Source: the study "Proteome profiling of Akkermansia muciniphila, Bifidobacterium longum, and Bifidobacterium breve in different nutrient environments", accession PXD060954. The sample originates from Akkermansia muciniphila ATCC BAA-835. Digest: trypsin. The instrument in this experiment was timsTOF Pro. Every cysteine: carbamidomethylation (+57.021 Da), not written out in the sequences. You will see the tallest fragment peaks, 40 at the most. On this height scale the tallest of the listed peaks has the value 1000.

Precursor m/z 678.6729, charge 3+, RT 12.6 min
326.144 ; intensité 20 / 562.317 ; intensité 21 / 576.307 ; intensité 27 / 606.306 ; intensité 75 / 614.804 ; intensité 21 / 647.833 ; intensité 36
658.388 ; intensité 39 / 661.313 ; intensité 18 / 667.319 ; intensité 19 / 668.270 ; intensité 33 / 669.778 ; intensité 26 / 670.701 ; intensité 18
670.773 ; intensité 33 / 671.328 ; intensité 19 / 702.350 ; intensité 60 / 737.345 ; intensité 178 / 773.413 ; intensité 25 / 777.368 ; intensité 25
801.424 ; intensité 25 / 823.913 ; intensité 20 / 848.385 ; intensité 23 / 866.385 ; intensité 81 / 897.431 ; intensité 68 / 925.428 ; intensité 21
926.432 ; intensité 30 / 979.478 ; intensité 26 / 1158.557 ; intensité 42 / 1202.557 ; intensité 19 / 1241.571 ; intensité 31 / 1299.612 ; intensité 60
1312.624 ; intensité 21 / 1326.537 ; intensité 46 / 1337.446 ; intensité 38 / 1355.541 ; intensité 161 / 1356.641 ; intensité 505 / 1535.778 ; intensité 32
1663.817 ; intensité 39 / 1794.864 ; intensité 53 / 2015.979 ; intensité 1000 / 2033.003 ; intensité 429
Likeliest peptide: QLEEANKELIEMN[Deamidated]DTKK
Estimated confidence: 0.65
Close rivals: other 0.35
Fragment ions:
- 576.307: b10-NH3++
- 606.306: y5
- 737.345: y6
- 848.385: y7-H2O
- 866.385: y7
- 925.428: b8-NH3
- 979.478: y8
- 1663.817: y14